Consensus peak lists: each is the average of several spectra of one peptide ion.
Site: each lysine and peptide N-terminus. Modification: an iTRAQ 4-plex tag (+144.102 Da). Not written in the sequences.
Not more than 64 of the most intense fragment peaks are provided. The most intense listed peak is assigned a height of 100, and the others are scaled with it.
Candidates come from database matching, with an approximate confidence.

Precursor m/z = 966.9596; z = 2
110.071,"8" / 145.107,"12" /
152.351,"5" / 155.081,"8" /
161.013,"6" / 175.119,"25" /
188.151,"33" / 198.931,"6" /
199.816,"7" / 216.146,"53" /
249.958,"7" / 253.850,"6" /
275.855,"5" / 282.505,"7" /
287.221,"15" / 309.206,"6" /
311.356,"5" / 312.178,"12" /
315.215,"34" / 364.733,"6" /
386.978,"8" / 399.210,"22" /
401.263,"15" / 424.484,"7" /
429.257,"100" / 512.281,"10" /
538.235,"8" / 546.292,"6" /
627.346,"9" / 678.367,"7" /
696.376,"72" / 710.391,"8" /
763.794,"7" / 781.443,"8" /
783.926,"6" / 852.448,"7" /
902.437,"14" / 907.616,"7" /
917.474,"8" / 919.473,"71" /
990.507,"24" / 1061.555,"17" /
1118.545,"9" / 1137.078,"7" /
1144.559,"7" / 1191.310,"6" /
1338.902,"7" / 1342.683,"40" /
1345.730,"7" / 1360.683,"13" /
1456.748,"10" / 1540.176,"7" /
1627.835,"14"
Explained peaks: [(175.119, "y1"), (312.178, "y2"), (399.210, "y3"), (696.376, "y6"), (216.146, "b1"), (315.215, "b2"), (429.257, "b3"), (678.367, "y6-H2O"), (919.473, "y9-H3PO4"), (990.507, "y10-H3PO4"), (1061.555, "y11-H3PO4"), (710.391, "b6-CH4SO"), (781.443, "b7-CH4SO"), (188.151, "a1"), (287.221, "a2"), (401.263, "a3"), (155.081, "internal-PG"), (110.071, "imm H"), (145.107, "intact tag")]
Peptide: AVNPTM(ox)AAPGS(ph)PSLSHR
Conf.: very high, 98%
Elemental formula: C75[13C]3H130N24[15N]O28PS | Matched intensity: 65% | Source protein: Tensin-1 (Tns1, E9Q0S6) | Residues: 1353-1369 | Order not fixed by the main ion series: P4-S11, P12-L14

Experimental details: Taxonomy: Mus musculus. The fragments were produced by HCD.